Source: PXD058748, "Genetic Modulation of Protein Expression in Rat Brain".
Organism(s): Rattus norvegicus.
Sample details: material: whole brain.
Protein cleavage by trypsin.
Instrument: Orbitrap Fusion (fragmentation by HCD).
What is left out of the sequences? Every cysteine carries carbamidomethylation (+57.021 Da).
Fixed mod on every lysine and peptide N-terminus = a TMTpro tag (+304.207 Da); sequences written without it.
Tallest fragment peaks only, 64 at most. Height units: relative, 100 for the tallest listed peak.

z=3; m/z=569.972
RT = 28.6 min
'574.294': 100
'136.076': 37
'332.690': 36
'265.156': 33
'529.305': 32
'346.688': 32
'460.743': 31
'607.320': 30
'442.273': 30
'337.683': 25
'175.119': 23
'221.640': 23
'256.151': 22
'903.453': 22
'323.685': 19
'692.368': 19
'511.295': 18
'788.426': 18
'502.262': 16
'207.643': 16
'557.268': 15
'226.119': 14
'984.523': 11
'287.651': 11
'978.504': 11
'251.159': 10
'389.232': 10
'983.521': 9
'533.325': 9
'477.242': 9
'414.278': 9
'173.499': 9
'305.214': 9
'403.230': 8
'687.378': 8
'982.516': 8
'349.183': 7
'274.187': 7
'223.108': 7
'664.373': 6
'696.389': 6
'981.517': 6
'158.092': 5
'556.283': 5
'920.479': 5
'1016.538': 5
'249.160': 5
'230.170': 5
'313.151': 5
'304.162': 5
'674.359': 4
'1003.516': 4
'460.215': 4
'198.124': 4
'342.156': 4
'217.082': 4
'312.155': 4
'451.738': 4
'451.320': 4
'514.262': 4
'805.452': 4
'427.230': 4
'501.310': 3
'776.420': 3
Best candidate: HSYIDTIPQSSR (near certain, 99%)
Formula: C68[13C]7H119N19[15N]2O24 | Explained intensity: 73%
Explained peaks: 136.076 = Y immonium, 158.092 = y1-NH3, 175.119 = y1, 198.124 = internal PQ-CO, 217.082 = internal DT, 221.640 = b1++, 226.119 = internal PQ, 256.151 = b2-H2O++, 265.156 = b2++, 287.651 = y5++, 305.214 = tag ion, 313.151 = internal PQS, 337.683 = b3-H2O++, 346.688 = b3++, 349.183 = y3, 403.230 = b4++, 414.278 = a1, 442.273 = b1, 451.738 = b5-H2O++, 460.215 = y4-NH3, 460.743 = b5++, 477.242 = y4, 501.310 = a2, 502.262 = b6-H2O++, 511.295 = b2-H2O, 529.305 = b2, 556.283 = y5-H2O, 557.268 = y5-NH3, 574.294 = y5, 664.373 = a3, 674.359 = b3-H2O, 687.378 = y6, 692.368 = b3, 788.426 = y7, 805.452 = b4, 903.453 = y8, 920.479 = b5, 1003.516 = b6-H2O, 1016.538 = y9